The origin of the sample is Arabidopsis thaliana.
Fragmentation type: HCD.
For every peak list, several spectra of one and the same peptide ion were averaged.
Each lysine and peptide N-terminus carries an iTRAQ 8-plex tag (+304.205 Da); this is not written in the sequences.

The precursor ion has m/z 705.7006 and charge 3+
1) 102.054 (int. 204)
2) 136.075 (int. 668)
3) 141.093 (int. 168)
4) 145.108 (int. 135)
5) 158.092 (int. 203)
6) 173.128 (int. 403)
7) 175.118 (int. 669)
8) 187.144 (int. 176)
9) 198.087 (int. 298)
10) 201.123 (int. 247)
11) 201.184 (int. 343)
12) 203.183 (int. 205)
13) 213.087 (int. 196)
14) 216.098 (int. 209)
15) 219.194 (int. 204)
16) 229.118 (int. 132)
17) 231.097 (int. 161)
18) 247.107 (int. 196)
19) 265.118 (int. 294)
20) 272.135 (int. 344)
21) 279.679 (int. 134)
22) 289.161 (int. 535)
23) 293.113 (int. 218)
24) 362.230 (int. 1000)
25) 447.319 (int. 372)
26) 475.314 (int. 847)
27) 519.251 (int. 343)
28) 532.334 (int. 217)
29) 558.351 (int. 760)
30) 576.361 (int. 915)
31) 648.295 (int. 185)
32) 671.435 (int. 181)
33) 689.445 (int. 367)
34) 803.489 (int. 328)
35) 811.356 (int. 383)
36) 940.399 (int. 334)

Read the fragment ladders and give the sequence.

Taking the precursor at m/z 705.7006 with its charge of 3+, we get a neutral mass of 2114.080 Da.

The y series is read from the C-terminus and starts from water plus a proton (19.018):
y1 175.118: +156.100 = R
y2 289.161: +114.043 = N
y4 519.251: +230.090 = possibly E + T, or M + V
y5 648.295: +129.044 = E
y6 811.356: +163.061 = Y
y7 940.399: +129.043 = E
The whole peptide (MH+) lies 1174.69 above the last y ion, matching an unassigned stretch

b-ion ladder, read starting at the N-terminus, from a single proton (1.007):
b1 362.230: +361.223 = G with the terminal +304.21
b2 475.314: +113.084 = L/I
b3 576.361: +101.047 = T
b4 689.445: +113.084 = L/I
b5 803.489: +114.044 = N

Across the two ladders, b 803.489 to the complement of y 940.399: 372.21 = an unassigned stretch

The steps fix GLTLN{372.21}EYE{230.090}NR, where a mass stands for residues that they leave open. Leu and Ile weigh the same, so both are written L.

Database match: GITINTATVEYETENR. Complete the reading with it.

Gap 372.21 -> TATV (372.201)
Gap 230.090 -> TE (230.090)
Peptide mass: 2114.080 Da (calculated).

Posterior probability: 99%
Assigned peaks: 102.054 is Imm-E; 136.075 is Imm-Y; 158.092 is y1-NH3; 173.128 is int. TV-CO; 175.118 is y1; 198.087 is int. NT-H2O; 201.123 is int. TV; 213.087 is int. ET-H2O; 216.098 is int. NT; 229.118 is int. VE; 231.097 is int. ET; 265.118 is int. EY-CO; 272.135 is y2-NH3; 289.161 is y2; 293.113 is int. EY; 362.230 is b1; 447.319 is a2; 475.314 is b2; 519.251 is y4; 558.351 is b3-H2O; 576.361 is b3; 648.295 is y5; 671.435 is b4-H2O; 689.445 is b4; 803.489 is b5; 811.356 is y6; 940.399 is y7